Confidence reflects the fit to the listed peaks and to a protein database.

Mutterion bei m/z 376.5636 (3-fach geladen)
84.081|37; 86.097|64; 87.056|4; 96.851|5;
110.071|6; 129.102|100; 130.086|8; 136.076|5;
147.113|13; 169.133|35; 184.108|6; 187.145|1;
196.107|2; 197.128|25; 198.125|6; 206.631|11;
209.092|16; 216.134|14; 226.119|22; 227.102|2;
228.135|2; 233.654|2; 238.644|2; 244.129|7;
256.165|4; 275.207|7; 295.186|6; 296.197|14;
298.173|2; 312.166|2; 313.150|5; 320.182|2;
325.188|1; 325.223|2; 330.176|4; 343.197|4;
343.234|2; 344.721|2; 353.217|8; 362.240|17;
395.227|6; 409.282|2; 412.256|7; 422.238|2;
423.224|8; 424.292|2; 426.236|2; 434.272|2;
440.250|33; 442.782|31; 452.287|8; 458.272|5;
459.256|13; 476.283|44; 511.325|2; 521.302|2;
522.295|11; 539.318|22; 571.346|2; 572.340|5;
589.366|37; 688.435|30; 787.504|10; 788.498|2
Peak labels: {"129.102": "y1-H2O", "86.097": "immonium L/I", "476.283": "y4", "84.081": "immonium K-NH3", "589.366": "y5", "169.133": "internal PV-CO", "440.250": "b4", "442.782": "y8^2+", "688.435": "y6", "197.128": "internal PV", "226.119": "b2-H2O", "539.318": "b5", "362.240": "y3", "296.197": "internal PVV", "216.134": "a2", "459.256": "y4-NH3", "147.113": "y1", "522.295": "b5-NH3", "787.504": "y7", "130.086": "y1-NH3", "423.224": "b4-NH3", "412.256": "a4", "244.129": "b2", "275.207": "y2", "295.186": "y5^2+", "572.340": "y5-NH3", "458.272": "y4-H2O", "87.056": "immonium N", "330.176": "internal NSK", "238.644": "y4^2+", "424.292": "internal KPVV", "227.102": "b2-NH3", "511.325": "a5", "228.135": "internal LN", "312.166": "internal NSK-H2O", "434.272": "y8-NH3^2+", "521.302": "b5-H2O", "422.238": "b4-H2O", "409.282": "internal PVVL", "325.223": "internal KPV", "344.721": "y6^2+"}
Top candidate: DKPVVLNSKK
Confidence in the match: 99%
Calculated mass: 1126.6710 Da; Mass error: -1.8 ppm; Matched intensity: 86%; Backbone bonds with an ion: 8 of 9; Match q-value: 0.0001; Measured neutral mass: 1126.669 Da; Residues whose order the peaks leave open: D1-K2

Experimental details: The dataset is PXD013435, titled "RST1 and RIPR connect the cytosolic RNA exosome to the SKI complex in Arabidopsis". The sample originates from Arabidopsis thaliana. Co-immunoprecipitation proteomics in Arabidopsis flower buds to identify partners of the cytosolic RNA exosome. GFP-tagged RST1, RIPR, RRP41, RRP45B/CER7 and RRP45A were used as baits, compared with control IPs (wild type or free GFP with anti-GFP antibodies, and anti-HA IPs). Sample details: strain: Col-0; material: flower buds. Digested with trypsin. MS instrument: Q Exactive.